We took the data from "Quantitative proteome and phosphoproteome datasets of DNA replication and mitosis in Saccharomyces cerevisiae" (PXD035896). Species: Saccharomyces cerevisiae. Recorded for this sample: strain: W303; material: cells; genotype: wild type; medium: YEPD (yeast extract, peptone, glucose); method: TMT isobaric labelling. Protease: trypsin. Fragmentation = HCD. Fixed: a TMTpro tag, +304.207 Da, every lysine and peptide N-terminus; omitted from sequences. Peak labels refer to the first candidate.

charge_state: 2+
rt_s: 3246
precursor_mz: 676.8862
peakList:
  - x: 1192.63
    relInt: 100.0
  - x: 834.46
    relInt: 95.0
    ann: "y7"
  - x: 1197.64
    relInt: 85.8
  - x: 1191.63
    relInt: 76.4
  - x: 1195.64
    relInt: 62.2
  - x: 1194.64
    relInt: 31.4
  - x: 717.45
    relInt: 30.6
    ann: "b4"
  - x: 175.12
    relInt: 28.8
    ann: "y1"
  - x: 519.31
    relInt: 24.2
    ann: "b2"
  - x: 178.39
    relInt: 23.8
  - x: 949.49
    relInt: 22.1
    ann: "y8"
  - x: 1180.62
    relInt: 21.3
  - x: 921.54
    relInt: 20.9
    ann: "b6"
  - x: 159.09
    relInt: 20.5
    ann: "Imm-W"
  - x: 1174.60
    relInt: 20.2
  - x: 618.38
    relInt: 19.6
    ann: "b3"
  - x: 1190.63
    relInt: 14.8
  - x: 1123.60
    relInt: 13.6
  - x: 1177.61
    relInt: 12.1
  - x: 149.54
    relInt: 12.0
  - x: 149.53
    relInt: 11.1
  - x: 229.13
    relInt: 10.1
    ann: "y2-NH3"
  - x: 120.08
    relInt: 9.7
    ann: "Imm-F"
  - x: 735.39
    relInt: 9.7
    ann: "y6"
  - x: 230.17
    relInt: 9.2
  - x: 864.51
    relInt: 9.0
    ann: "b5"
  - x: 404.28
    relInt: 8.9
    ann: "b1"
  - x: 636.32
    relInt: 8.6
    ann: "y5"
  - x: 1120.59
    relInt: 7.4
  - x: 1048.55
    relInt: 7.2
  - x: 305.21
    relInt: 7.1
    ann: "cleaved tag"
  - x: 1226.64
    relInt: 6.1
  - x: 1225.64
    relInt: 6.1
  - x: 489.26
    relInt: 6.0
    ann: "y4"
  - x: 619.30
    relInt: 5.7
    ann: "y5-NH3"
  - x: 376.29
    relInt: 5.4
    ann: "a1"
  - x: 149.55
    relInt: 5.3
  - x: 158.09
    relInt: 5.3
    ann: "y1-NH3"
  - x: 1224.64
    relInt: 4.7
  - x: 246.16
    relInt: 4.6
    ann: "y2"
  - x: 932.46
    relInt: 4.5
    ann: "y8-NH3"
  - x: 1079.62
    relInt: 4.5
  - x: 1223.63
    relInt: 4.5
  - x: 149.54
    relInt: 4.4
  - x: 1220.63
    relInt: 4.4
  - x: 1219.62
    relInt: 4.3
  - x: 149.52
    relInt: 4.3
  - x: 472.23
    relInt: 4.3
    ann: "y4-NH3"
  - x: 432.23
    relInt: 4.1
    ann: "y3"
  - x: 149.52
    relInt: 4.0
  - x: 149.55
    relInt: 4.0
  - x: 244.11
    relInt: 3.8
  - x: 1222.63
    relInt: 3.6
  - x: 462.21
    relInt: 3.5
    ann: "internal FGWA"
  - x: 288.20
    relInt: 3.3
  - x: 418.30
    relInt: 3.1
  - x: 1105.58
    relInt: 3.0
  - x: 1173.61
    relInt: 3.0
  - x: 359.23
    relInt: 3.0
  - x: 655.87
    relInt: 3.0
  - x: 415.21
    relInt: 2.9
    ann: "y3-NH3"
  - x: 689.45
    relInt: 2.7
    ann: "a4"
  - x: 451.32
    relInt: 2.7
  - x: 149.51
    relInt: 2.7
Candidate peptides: {"VDVVFGWAR": "high"}
Formula: C58[13C]7H98N14[15N]2O15
Precursor error: +0.4 ppm
Cleavages seen: 8 of 8
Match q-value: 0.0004
Protein match: Glutathione reductase (GLR1, P41921)
Protein's organism: Saccharomyces cerevisiae
Measured neutral mass: 1351.758 Da
Order taken from the database: none